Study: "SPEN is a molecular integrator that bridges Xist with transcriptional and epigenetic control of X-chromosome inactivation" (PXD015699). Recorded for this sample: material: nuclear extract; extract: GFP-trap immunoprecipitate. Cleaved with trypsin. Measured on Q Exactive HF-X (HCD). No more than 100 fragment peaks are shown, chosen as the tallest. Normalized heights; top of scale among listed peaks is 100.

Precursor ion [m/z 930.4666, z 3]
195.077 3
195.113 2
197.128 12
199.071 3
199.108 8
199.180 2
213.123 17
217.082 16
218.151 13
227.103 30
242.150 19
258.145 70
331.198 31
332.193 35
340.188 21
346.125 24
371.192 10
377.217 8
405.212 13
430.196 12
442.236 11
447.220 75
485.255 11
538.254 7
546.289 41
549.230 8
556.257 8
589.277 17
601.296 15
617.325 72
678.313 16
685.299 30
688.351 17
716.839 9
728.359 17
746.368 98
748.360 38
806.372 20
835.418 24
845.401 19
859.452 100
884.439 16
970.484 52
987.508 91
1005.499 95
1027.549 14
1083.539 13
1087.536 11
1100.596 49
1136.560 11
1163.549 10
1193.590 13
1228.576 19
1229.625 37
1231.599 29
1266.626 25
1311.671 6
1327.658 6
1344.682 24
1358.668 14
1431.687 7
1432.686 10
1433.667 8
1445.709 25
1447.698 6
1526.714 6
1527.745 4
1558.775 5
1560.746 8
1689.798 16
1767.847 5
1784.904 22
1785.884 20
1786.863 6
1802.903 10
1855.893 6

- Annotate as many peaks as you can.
  internal-SE-H2O 199.071; internal-PE-CO 199.108; internal-SE 217.082; y2+ 218.151; internal-PE 227.103; internal-IQ 242.150; b3+ 258.145; y3+ 332.193; internal-PEL 340.188; internal-SEE 346.125; internal-EIQ 371.192; a4+ 377.217; b4+ 405.212; y4-NH3+ 430.196; y4+ 447.220; y9-H2O++ 485.255; y5+ 546.289; y6+ 617.325; b7+ 678.313; internal-PELSEE 685.299; y7-H2O+ 728.359; y7+ 746.368; b8+ 806.372; y15-H2O++ 835.418; b16++ 845.401; y8+ 859.452; y16-NH3++ 884.439; y9-NH3+ 970.484; y9+ 987.508; b10+ 1005.499; y20-NH3++ 1083.539; y10+ 1100.596; y11+ 1229.625; b12+ 1231.599; y23++ 1266.626; b13-NH3+ 1327.658; b13+ 1344.682; y12+ 1358.668; y13+ 1445.709; y14+ 1558.775; b15+ 1560.746; b16+ 1689.798; y16-NH3+ 1767.847; y16+ 1784.904; b17+ 1802.903

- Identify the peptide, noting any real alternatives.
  {"SAVFSDAQKAPELSEEIQLEAVDNAK": 0.99}

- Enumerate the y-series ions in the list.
  y2, y3, y4, y5, y6, y7, y8, y9, y10, y11, y12, y13, y14, y16 and y23.